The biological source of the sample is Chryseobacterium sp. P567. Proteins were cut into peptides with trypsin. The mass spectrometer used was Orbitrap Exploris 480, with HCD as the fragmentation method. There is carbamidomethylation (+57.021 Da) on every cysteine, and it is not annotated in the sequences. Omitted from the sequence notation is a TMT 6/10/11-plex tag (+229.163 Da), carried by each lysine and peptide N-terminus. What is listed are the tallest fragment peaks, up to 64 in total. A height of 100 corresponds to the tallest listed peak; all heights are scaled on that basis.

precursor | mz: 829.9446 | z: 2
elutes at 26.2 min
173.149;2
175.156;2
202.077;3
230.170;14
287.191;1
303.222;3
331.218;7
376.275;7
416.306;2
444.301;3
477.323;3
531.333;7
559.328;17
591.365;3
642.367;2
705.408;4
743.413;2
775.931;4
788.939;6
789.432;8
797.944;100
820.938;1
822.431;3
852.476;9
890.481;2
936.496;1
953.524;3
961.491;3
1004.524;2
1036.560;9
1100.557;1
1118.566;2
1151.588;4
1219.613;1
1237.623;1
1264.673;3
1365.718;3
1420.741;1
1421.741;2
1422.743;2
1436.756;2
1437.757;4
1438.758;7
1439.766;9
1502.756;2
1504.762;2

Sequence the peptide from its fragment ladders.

The precursor ion (m/z 829.9446, charge 2+) has a neutral mass of 1657.875 Da.

Stepping through the y ions from the C-terminus, beginning from water plus a proton (19.018):
y1 376.275: +357.257 = K(+229.16)
y2 477.323: +101.048 = T
y3 591.365: +114.042 = N
y4 705.408: +114.043 = N
y5 852.476: +147.068 = F
y6 953.524: +101.048 = T
y7 1100.557: +147.033 = M(+15.99)
How far from the last y ion to MH+? 558.32 = a gap that this step does not resolve

b series, read from the N-terminus, beginning at a proton (1.007):
b1 331.218: +330.211 = T with the terminal +229.16
b2 444.301: +113.083 = L/I
b3 559.328: +115.027 = D

Match: TLDM(ox)TFNNTK, calculated mass 1657.875 Da. Note that the steps do not separate L from I.

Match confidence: firm
Peaks accounted for: 797.944 prec-64^2; 559.328 b3; 230.170 tag ion; 1036.560 y7-64; 852.476 y5; 331.218 b1; 531.333 a3; 376.275 y1; 705.408 y4; 1151.588 y8-64; 953.524 y6; 444.301 b2; 477.323 y2; 1264.673 y9-64; 591.365 y3; 303.222 a1; 1004.524 b7-64; 743.413 b5-64; 1118.566 b8-64; 642.367 b4-64; 416.306 a2; 890.481 b6-64; 820.938 prec-18^2; 1100.557 y7; 936.496 y6-17; 1219.613 b9-64